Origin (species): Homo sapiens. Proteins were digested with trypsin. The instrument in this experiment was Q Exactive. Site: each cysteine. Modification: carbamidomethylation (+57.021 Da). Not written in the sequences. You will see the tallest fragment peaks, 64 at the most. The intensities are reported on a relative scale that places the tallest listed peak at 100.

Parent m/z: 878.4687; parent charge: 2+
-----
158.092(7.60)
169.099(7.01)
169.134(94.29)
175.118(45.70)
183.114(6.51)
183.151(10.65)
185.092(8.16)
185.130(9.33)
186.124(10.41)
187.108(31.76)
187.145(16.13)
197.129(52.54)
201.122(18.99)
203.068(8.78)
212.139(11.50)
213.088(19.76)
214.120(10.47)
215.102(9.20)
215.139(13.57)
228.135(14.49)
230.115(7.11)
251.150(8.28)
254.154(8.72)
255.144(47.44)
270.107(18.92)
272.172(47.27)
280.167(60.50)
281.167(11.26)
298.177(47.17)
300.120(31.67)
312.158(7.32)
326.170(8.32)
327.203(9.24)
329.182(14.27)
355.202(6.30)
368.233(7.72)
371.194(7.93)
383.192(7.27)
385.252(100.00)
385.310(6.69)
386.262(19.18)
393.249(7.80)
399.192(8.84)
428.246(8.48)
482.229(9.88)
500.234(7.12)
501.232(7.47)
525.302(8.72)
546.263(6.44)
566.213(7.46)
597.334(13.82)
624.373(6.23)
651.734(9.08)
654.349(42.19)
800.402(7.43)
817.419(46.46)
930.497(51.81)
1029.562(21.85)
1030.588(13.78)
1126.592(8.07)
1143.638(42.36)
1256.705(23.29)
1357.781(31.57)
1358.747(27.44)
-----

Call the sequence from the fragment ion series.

Precursor neutral mass is 1754.923 Da (m/z 878.4687, charge state 2+).

y ladder, starting at 19.018 for water plus a proton, read from the C-terminus:
y1 175.118: +156.100 = R
y2 272.172: +97.054 = P
y3 385.252: +113.080 = L/I
y5 597.334: +212.082 = a gap that may be D + P (this step gives no order)
y6 654.349: +57.015 = G
y7 817.419: +163.070 = Y
y8 930.497: +113.078 = L/I
y9 1029.562: +99.065 = V
y11 1256.705: +227.143 = a gap that may be A + R, or L/I + N, or Q + V (this step gives no order)
End of the y ladder to MH+: 499.23 = unidentified residues

The b series goes from the N-terminus, and its starting value is a proton (1.007):
b2 203.068: +202.061 = a gap that may be A + M, or D + S (this step gives no order)
b3 300.120: +97.052 = P
b4 399.192: +99.072 = V
b5 500.234: +101.042 = T

Sequence with mass gaps: [gap 202.061]PVT[gap 227.143]VLYG[gap 212.082]LPR. Each L may be isoleucine.

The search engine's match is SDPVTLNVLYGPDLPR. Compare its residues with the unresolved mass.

SD weighs 202.059, for the gap of 202.061.
LN weighs 227.127, for the gap of 227.143.
PD weighs 212.080, for the gap of 212.082.
The whole peptide comes to 1754.920 Da, against 1754.923 measured.

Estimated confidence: 99%
Assignments: 158.092 -> y1-NH3 | 169.134 -> internal-PV-CO | 175.118 -> y1 | 183.114 -> internal-VT-H2O | 185.092 -> internal-DP-CO | 186.124 -> internal-NV-CO | 187.145 -> internal-TL-CO | 197.129 -> internal-PV | 201.122 -> internal-VT | 203.068 -> b2 | 213.088 -> internal-DP | 214.120 -> internal-NV | 215.139 -> internal-TL | 228.135 -> internal-LN | 255.144 -> y2-NH3 | 270.107 -> internal-GPD | 272.172 -> y2 | 280.167 -> internal-PVT-H2O | 298.177 -> internal-PVT | 300.120 -> b3 | 326.170 -> internal-PDL | 327.203 -> internal-LNV | 329.182 -> internal-TLN | 368.233 -> y3-NH3 | 371.194 -> a4 | 383.192 -> internal-GPDL | 385.252 -> y3 | 399.192 -> b4 | 428.246 -> internal-VTLN | 482.229 -> b5-H2O | 500.234 -> b5 | 525.302 -> internal-PVTLN | 597.334 -> y5 | 624.373 -> internal-PVTLNV | 654.349 -> y6 | 800.402 -> y7-NH3 | 817.419 -> y7 | 930.497 -> y8 | 1029.562 -> y9 | 1126.592 -> y10-NH3 | 1143.638 -> y10 | 1256.705 -> y11